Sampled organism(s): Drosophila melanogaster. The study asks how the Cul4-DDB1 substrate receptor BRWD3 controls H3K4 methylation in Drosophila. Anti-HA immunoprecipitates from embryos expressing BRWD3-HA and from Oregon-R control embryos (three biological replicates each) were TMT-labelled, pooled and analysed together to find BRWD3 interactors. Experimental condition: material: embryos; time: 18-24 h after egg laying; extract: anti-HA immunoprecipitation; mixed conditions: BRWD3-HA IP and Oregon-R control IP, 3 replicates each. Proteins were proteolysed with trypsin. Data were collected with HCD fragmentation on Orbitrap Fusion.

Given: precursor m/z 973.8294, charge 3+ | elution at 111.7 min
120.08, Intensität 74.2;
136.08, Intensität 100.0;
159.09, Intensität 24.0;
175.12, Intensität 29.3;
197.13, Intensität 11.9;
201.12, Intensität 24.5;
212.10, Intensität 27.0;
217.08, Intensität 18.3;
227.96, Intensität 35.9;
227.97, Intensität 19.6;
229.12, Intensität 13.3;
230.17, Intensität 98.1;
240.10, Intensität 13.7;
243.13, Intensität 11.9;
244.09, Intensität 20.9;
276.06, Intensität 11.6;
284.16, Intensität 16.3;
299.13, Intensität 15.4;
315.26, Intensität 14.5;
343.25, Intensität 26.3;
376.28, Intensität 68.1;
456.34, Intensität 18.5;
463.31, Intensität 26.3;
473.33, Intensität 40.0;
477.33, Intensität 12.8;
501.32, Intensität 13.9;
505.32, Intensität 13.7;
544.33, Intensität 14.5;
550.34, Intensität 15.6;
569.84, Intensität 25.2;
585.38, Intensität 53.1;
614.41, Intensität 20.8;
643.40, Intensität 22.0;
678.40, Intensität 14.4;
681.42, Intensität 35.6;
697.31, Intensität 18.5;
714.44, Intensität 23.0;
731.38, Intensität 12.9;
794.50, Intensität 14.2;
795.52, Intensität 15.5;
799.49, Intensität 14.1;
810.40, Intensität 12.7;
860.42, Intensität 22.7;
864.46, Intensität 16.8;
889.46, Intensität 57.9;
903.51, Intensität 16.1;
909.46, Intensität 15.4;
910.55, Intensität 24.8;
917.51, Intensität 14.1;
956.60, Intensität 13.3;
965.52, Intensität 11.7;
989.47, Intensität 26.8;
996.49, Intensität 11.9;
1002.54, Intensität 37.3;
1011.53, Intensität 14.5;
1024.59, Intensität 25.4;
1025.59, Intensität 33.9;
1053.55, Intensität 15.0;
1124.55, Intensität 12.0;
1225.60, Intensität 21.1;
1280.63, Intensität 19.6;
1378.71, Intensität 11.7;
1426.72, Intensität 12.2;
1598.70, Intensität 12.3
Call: (tmt)-LGTLC(cam)DLYDTLSITQSVIFC(cam)NTR
Conf.: 99%
Alternatives: n/a
PTMs: a TMT 6/10/11-plex tag on the N-terminus, carbamidomethylation on C5 and carbamidomethylation on C20 | Explained intensity: 40% | Bonds covered: 13 of 22
Assigned peaks: immonium Y (136.08), intact tag (230.17), immonium F (120.08), b6 (889.46), a3 (473.33), b7 (1002.54), y1 (175.12), b1 (343.25), y10 (1225.60), b4 (614.41), b9 (1280.63), y5 (697.31), y7 (909.46), a1 (315.26), b3 (501.32), y6 (810.40), y9 (1124.55), y8 (996.49)